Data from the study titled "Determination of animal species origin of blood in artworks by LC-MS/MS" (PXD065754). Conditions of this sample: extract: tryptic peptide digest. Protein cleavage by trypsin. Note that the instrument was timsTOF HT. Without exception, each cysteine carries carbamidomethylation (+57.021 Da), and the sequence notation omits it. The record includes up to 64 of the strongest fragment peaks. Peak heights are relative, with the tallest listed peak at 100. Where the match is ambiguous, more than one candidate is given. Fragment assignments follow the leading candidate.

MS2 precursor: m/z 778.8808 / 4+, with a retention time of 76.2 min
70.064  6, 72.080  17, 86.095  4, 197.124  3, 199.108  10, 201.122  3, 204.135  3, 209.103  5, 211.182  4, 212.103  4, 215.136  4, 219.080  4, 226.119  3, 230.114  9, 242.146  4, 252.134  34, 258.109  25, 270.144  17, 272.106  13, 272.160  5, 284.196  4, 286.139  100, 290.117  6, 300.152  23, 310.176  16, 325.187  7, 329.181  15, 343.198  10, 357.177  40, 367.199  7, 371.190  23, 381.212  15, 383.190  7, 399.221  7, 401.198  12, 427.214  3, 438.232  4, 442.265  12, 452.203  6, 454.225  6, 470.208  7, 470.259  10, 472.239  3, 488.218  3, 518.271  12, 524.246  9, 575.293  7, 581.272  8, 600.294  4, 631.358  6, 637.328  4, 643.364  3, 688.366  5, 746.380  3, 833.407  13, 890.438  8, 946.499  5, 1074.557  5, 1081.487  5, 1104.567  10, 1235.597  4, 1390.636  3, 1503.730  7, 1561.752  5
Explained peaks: none made
Possible sequences: unidentified
Observed mass: 3111.494 Da